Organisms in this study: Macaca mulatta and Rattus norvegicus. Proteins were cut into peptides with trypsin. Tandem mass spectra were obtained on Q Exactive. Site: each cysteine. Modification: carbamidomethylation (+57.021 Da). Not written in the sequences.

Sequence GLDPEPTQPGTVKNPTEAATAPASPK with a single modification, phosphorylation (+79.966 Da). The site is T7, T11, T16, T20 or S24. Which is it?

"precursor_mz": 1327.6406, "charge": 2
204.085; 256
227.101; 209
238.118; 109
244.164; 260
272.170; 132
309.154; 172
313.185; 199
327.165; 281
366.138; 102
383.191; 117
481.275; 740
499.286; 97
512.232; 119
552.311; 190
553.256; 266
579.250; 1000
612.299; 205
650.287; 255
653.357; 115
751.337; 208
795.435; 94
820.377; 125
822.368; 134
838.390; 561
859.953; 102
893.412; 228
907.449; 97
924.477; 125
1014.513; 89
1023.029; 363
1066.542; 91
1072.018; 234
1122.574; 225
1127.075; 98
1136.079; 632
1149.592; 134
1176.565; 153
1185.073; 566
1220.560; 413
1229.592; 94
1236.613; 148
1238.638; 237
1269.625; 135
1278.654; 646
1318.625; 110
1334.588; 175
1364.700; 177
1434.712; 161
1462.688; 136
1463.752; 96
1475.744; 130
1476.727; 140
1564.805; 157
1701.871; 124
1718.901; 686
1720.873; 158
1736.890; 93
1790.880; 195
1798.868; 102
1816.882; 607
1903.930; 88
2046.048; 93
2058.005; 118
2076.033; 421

y5 at 579.250, y6 at 650.287 and b21 at 2076.033: consistent with S24, not with T20. Compatible with y5 at 579.250, y6 at 650.287 and b21 at 2076.033: S24. Not compatible: T16. The ions y5 at 579.250, y12 at 1220.560 and b21 at 2076.033 fit S24 and not T11. The modification resides on S24; written in full, GLDPEPTQPGTVKNPTEAATAPAS[Phospho]PK.

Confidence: secure
Peak labels: 227.101 is internal PE, 244.164 is y2, 309.154 is internal PTQ-18, 313.185 is y3-98, 327.165 is internal PTQ, 383.191 is b4, 481.275 is y5-98, 512.232 is b5, 552.311 is y6-98, 553.256 is internal PEPTQ, 579.250 is y5, 650.287 is y6, 653.357 is y7-98, 751.337 is y7, 795.435 is y9-98, 820.377 is b8-18, 822.368 is y8, 838.390 is b8, 859.953 is y18-98^2+, 893.412 is y9, 924.477 is y10-98, 1023.029 is y21-98^2+, 1072.018 is y21^2+, 1136.079 is y23-98^2+, 1176.565 is y23-17^2+, 1185.073 is y23^2+, 1220.560 is y12, 1236.613 is y13-98, 1278.654 is precursor-98^2+, 1318.625 is precursor-18^2+, 1334.588 is y13, 1364.700 is y14-98, 1434.712 is b14, 1462.688 is y14, 1564.805 is y16-98, 1718.901 is y18-98, 1798.868 is y18-18, 1816.882 is y18, 1903.930 is b19, 2058.005 is b21-18, 2076.033 is b21